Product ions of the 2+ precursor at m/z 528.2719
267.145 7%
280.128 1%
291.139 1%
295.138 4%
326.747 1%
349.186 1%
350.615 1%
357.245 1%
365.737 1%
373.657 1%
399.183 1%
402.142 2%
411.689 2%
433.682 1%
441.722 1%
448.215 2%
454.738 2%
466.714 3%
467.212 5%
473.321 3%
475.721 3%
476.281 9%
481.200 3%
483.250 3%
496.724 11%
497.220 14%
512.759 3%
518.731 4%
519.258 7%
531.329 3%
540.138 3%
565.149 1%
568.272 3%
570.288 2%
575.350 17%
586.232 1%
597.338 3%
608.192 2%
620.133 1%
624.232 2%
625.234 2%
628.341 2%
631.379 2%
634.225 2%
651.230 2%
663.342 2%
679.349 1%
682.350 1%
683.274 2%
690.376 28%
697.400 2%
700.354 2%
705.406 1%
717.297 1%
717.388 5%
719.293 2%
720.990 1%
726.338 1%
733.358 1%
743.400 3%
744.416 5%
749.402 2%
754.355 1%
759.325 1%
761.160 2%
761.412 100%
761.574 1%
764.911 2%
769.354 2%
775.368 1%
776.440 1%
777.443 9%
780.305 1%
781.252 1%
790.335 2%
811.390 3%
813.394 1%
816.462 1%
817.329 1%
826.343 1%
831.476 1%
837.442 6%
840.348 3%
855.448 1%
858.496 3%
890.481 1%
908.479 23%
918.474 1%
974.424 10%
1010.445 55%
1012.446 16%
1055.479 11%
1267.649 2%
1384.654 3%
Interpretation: FFADVTTVR
Confidence in the match: 0.99
Formula: C49H74N12O14
Mass error: -14.7 ppm
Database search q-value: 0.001
Source protein: ubiquitinyl hydrolase 1 (PDIGIT_LOCUS11947, A0A9W4XY06)
Location: 870-878
Protein's organism: Periconia digitata
Peptide ends: one end was not made by the enzyme
What each peak is:
476.281 y(4)
575.350 y(5)
690.376 y(6)
761.412 y(7)
908.479 y(8)
743.400 y(7)-18
267.145 a(2)

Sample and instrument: Sampled organism(s): Periconia digitata. Conditions of this sample: strain: Y3 (CNCM I-4278); material: mycelium. For digestion, trypsin was used. Spectra from timsTOF Pro.